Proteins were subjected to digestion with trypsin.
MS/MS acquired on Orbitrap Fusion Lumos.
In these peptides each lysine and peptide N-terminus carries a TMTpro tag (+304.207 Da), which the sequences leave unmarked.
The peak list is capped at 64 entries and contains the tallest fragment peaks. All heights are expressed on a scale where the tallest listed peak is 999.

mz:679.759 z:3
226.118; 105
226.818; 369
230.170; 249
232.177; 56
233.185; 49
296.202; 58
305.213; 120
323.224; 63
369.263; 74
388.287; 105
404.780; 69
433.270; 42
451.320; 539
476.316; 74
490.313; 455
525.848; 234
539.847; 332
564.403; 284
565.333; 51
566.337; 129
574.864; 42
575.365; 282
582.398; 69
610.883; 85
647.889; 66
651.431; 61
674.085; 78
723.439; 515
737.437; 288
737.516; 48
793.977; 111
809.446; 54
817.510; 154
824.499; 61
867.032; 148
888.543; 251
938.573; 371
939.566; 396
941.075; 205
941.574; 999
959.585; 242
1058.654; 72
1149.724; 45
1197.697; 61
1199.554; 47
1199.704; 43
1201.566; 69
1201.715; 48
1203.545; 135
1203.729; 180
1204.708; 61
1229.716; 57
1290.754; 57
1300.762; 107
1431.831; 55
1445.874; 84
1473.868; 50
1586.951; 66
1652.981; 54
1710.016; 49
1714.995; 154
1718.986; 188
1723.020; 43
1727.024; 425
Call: KAGNVAAD[-18.0106]GVIK
Certainty: strong, 85%
Elemental formula: C73[13C]21H160N18[15N]6O24; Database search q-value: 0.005; Observed mass: 2036.255 Da; Residues the ladder does not order: G3-N4, D8-V10
Assignments: y1 (451.320); y2 (564.403); y5 (817.510); y6 (888.543); y7 (959.585); y8 (1058.654); y10 (1229.716); y11 (1300.762); b1 (737.516); b1++ (369.263); b2++ (404.780); b4++ (490.313); b5++ (539.847); b6 (1149.724); b6++ (575.365); b7++ (610.883); b10 (1473.868); b10++ (737.437); b11 (1586.951); b11++ (793.977); y7-H2O (941.574); b7-NH3 (1203.729); a10 (1445.874); prec-NH3+++ (674.085); cleaved tag (305.213)